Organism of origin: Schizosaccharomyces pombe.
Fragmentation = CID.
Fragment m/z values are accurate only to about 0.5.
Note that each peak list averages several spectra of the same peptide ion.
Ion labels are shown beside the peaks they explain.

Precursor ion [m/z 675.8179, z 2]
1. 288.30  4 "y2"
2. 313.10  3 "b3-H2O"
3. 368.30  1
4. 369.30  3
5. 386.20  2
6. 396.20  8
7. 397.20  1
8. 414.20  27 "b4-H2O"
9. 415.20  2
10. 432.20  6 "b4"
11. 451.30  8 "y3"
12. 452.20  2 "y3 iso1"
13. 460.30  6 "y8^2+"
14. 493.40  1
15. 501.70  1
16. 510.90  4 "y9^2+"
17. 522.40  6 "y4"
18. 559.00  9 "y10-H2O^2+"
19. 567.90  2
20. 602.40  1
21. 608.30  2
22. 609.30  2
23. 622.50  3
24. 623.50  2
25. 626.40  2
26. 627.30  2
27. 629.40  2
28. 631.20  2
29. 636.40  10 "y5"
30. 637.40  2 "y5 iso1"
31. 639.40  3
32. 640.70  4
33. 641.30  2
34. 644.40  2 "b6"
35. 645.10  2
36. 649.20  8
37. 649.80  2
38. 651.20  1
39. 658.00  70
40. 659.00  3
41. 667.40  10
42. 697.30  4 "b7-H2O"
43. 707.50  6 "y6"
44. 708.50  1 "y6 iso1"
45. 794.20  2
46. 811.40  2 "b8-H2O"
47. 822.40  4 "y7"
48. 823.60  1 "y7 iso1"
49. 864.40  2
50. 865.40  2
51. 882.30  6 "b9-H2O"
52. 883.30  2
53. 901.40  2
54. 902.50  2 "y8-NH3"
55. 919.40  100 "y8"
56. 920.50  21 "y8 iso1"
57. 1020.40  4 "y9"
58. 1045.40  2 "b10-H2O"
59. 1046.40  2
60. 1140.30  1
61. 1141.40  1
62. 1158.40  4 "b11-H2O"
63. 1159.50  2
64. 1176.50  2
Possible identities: {"ESNTPDANAYIR": 0.99}
Formula: C56H87N17O22 | Theoretical neutral mass: 1349.6212 Da | Intensity explained: 60% | Backbone bonds with an ion: 8 of 11 | Source protein: Carbamoyl phosphate synthase arginine-specific large chain, mitochondrial (arg4, O94313) | Protein's organism: Schizosaccharomyces pombe